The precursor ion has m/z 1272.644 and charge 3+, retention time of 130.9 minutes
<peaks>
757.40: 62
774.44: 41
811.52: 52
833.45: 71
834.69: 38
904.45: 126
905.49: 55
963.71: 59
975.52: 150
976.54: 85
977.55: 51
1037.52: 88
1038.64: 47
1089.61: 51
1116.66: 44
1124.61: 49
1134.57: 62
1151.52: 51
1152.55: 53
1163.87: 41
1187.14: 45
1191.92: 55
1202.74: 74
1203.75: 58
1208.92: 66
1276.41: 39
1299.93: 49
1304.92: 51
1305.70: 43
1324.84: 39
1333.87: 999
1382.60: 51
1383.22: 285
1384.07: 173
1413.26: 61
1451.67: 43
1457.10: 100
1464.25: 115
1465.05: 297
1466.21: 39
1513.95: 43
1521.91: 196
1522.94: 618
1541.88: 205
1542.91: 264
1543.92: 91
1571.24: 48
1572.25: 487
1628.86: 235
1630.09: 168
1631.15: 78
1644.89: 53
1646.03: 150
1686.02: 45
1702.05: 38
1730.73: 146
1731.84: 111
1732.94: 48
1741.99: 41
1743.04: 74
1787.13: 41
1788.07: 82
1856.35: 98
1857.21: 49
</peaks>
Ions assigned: y7 at 833.45, y8 at 904.45, y9 at 975.52, y11 at 1202.74, y14 at 1541.88, y15 at 1628.86, y16 at 1741.99, y23^2 at 1276.41, y24^2 at 1304.92, y26^2 at 1383.22, y27^2 at 1464.25, y28^2 at 1521.91, y29^2 at 1571.24, y30^2 at 1644.89, y31^2 at 1702.05, y32^2 at 1730.73, y33^2 at 1787.13, b7 at 774.44, b10 at 1151.52, b27^2 at 1457.10, b29^2 at 1542.91, b7-NH3 at 757.40, b10-NH3 at 1134.57, y8 isotope at 905.49, y9 isotope at 976.54, y11 isotope at 1203.75
Proposed peptides:
1) DQLGNFVDYVGGPEYAHVLLSPLENLAATEETVVR, probability 0.99
Share of listed intensity explained: 37%
Bond coverage: 19 of 34
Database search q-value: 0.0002
Protein: Protein phosphatase PP2A regulatory subunit A (paa1, Q9UT08)
Residues: 71-105
Taxon: Schizosaccharomyces pombe
Observed mass: 3814.910 Da
Stretches of unproven order: D1-Q2, P13-L19, P22-E24, N25-L26, E30-R35

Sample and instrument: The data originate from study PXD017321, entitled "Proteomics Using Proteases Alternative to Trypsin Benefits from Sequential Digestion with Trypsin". Source species: Schizosaccharomyces pombe OY26. Experimental condition: strain: oy26; material: whole cell lysate; extract: in-gel digest with AspN. Protein cleavage by Asp-N. The peptide ions were fragmented by CID; the mass spectrometer was LTQ Orbitrap Elite. Fragment m/z values are accurate only to about 0.5.